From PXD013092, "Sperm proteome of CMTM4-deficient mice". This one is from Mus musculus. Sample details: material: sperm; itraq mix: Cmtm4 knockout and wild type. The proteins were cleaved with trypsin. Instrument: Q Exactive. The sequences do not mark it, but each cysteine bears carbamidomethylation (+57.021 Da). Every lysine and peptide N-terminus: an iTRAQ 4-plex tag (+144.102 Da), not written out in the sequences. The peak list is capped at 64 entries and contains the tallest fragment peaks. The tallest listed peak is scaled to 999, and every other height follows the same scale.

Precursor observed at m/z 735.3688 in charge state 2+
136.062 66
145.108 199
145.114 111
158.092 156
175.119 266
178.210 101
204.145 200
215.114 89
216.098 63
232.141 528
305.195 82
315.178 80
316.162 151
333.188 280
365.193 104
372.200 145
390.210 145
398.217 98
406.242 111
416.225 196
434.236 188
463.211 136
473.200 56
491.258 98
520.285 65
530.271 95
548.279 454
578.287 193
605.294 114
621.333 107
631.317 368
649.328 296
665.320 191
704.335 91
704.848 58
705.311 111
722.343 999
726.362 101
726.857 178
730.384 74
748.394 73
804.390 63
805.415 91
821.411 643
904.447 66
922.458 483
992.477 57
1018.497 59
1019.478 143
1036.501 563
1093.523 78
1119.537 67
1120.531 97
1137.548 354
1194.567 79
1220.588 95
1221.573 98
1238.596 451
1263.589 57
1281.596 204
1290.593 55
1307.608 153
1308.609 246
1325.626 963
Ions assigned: 175.119 (y1) | 491.258 (y5) | 578.287 (y6) | 665.320 (y7) | 722.343 (y8) | 821.411 (y9) | 922.458 (y10) | 232.141 (b1) | 333.188 (b2) | 434.236 (b3) | 548.279 (b4) | 649.328 (b5) | 748.394 (b6) | 805.415 (b7) | 1036.501 (b10) | 1137.548 (b11) | 1238.596 (b12) | 158.092 (y1-NH3) | 215.114 (y2-NH3) | 316.162 (y3-NH3) | 704.335 (y8-H2O) | 705.311 (y8-NH3) | 804.390 (y9-NH3) | 904.447 (y10-H2O) | 315.178 (b2-H2O) | 416.225 (b3-H2O) | 530.271 (b4-H2O) | 631.317 (b5-H2O) | 730.384 (b6-H2O) | 1018.497 (b10-H2O) | 1019.478 (b10-NH3) | 1119.537 (b11-H2O) | 1120.531 (b11-NH3) | 1220.588 (b12-H2O) | 1221.573 (b12-NH3) | 204.145 (a1) | 305.195 (a2) | 406.242 (a3) | 520.285 (a4) | 621.333 (a5) | 726.362 (parent-H2O(2+)) | 726.857 (parent-NH3(2+)) | 216.098 (TN internal) | 145.108 (intact tag)
Match: STTNTVGSSGTTGR
Conf.: almost certain
Other contenders: none close
Calculated mass: 1468.7239 Da | Precursor error: -0.6 ppm | Matched intensity: 76% | Bonds covered: 13 of 13 | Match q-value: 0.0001 | Source protein: Protein MENT (Ment, Q569E4) | Residues: 134-147 | Cleavage: one end was not made by the enzyme | Order not shown by the fragments: none